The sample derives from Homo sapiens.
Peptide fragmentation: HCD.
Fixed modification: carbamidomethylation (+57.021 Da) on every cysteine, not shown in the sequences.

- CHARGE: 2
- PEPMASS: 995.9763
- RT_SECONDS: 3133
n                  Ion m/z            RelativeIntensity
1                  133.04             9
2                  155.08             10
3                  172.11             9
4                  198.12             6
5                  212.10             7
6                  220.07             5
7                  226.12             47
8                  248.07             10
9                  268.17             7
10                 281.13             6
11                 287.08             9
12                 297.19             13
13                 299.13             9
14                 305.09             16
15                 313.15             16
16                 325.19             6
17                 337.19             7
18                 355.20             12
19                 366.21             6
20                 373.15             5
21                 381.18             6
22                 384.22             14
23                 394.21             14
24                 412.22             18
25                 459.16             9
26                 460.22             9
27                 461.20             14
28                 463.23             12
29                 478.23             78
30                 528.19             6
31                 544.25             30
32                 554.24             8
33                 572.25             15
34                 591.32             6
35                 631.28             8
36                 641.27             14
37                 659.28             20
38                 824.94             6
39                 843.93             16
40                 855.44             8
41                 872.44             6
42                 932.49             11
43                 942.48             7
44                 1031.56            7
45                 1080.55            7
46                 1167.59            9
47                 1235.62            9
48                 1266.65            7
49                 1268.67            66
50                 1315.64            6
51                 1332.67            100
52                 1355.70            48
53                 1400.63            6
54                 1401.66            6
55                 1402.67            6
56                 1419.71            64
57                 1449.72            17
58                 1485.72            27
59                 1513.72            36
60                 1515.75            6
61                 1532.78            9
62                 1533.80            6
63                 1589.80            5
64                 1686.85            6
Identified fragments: y3 +QSF = 381.18, y4 +P = 478.23, y5 +L = 591.32, y8 +RAN = 932.49, y9 +V = 1031.56, y11 +GM[+15.9949] = 1235.62, y12 +P = 1332.67, y13 +S = 1419.71, y14 +L = 1532.78, y15 +G = 1589.80, y16 +P = 1686.85, y16(2+) = 843.93, y17(2+) +G = 872.44, b2 +CS = 248.07, b3 +G = 305.09, b5 +PG = 459.16, b6 +L = 572.25, b7 +S = 659.28, b14 = 1400.63, b15 +L = 1513.72, y4-18 = 460.22, y4-17 = 461.20, y12-64 = 1268.67, y12-17 = 1315.64, y13-64 = 1355.70, y13-17 = 1402.67, y14-17 = 1515.75, b3-18 = 287.08, b6-18 = 554.24, b7-18 = 641.27, b15-64 = 1449.72, a1 = 133.04, a2 = 220.07, a6 = 544.25, a7 = 631.28, a15 = 1485.72, int. GP = 155.08, int. PQ-28 = 198.12, int. GPG = 212.10, int. PQ = 226.12, int. PGL = 268.17, int. SGPG = 299.13, int. PQS = 313.15, int. NLP = 325.19, int. PGLS = 355.20
Ranking:
1) CSGPGLSPGM[+15.9949]VRANLPQSF	almost certain
Molecular formula: C84H135N25O27S2 | Theoretical neutral mass: 1989.9401 Da | Mass error: -1.0 ppm | Intensity explained: 84% | Bond coverage: 12 of 18 | Protein match: Filamin-A (FLNA, P21333) | Taxon: Homo sapiens | Observed mass: 1989.938 Da | Order not shown by the fragments: C1-S2, G9-M10, R12-N14, Q17-F19